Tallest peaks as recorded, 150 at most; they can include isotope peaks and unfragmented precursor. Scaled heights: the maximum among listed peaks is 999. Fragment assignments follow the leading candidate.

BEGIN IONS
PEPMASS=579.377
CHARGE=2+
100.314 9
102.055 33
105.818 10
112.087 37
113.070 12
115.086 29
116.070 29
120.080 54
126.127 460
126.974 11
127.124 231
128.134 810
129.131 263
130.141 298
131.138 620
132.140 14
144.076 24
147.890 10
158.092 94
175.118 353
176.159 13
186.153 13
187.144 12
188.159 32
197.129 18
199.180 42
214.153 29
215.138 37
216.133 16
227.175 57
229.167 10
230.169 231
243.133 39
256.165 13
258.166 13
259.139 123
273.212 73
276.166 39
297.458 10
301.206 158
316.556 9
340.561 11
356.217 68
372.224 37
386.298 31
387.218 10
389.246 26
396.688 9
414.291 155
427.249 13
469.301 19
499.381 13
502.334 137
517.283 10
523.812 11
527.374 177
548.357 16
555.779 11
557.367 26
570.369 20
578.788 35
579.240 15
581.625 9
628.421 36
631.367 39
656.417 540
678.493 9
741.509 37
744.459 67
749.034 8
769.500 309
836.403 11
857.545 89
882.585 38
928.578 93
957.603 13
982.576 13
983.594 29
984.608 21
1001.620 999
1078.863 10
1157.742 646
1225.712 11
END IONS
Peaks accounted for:
y1 +R 175.118
y2 +T 276.166
y3 +L 389.246
y4 +L 502.334
y6 +LE 744.459
y7 +L 857.545
b1 +(tmt)-A 301.206
b2 +L 414.291
b3 +L 527.374
b4 +E 656.417
b5 +L 769.500
b6 +L 882.585
y1-NH3 158.092
y2-NH3 259.139
y3-NH3 372.224
a1 273.212
a2 386.298
a3 499.381
a4 628.421
a5 741.509
precursor-H2O²⁺ 570.369
precursor 1157.742
LT-CO internal 187.144
LT-H2O internal 197.129
LL-CO internal 199.180
LT internal 215.138
LL internal 227.175
LE internal 243.133
LLE internal 356.217
LLEL internal 469.301
Imm-E 102.055
Imm-R-NH3 112.087
tag ion 230.169
tag reporter 126.127
tag reporter 127.124
tag reporter 128.134
tag reporter 129.131
tag reporter 130.141
tag reporter 131.138
tag reporter M+1 132.140
Possible identities:
1) (tmt)-ALLELLTR	99%
Mods: a TMT 6/10/11-plex tag on the N-terminus
Formula: C50[13C]4H97N12[15N]O14
Explained intensity: 78%
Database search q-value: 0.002
Source protein: ArfGAP with dual PH domains 1 (Adap1, E9PY16)
Position in protein: 8-15
Taxon: Mus musculus
Order taken from the database: none

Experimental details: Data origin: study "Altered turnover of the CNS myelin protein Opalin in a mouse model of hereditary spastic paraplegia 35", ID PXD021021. Taxon: Mus musculus. Conditions of this sample: material: brain myelin; mixed conditions: wild type and FA2H knockout at 6, 13 and 17 months. Digested with trypsin. The spectra were recorded on LTQ Orbitrap Velos. These are deconvoluted peaks, so an ion of higher charge, the precursor included, can appear at its 1+ m/z.